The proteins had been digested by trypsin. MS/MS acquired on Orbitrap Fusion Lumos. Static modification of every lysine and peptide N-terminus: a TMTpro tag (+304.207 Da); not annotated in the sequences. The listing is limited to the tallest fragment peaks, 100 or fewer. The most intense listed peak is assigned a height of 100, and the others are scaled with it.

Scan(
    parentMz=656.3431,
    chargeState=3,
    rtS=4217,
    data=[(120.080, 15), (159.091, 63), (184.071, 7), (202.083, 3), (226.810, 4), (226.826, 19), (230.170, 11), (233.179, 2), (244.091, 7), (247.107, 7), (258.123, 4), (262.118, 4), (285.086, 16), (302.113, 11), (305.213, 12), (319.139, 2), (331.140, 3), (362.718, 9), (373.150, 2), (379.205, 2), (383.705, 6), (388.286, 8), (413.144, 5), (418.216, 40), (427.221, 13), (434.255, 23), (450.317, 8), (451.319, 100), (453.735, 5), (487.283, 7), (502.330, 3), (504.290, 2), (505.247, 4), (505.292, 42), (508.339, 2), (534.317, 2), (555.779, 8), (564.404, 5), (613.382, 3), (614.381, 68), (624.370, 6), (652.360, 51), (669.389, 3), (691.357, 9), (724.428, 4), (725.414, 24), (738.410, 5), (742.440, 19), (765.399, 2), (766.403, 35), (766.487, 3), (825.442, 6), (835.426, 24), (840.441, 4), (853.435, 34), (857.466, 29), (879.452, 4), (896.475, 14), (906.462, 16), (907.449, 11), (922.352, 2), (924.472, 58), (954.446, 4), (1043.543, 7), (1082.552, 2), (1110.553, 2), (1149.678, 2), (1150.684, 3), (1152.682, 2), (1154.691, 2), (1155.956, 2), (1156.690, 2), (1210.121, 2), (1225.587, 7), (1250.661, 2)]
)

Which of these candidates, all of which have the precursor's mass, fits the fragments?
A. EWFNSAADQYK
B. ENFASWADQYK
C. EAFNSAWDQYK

C; EAFNSAWDQYK. Matched b and y ions: 7 for A, 9 for B and 13 for C.

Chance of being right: 0.99
Ion assignments: 451.319 y1 | 614.381 y2 | 742.440 y3 | 857.466 y4 | 1043.543 y5 | 434.255 b1 | 505.292 b2 | 652.360 b3 | 766.403 b4 | 853.435 b5 | 924.472 b6 | 1110.553 b7 | 1225.587 b8 | 724.428 y3-H2O | 725.414 y3-NH3 | 840.441 y4-NH3 | 487.283 b2-H2O | 835.426 b5-H2O | 906.462 b6-H2O | 907.449 b6-NH3 | 624.370 a3 | 738.410 a4 | 825.442 a5 | 896.475 a6 | 1082.552 a7 | 184.071 int. NS-H2O | 202.083 int. NS | 244.091 int. DQ | 258.123 int. AW | 262.118 int. FN | 302.113 int. WD | 373.150 int. AWD | 120.080 immonium F | 159.091 immonium W | 305.213 intact tag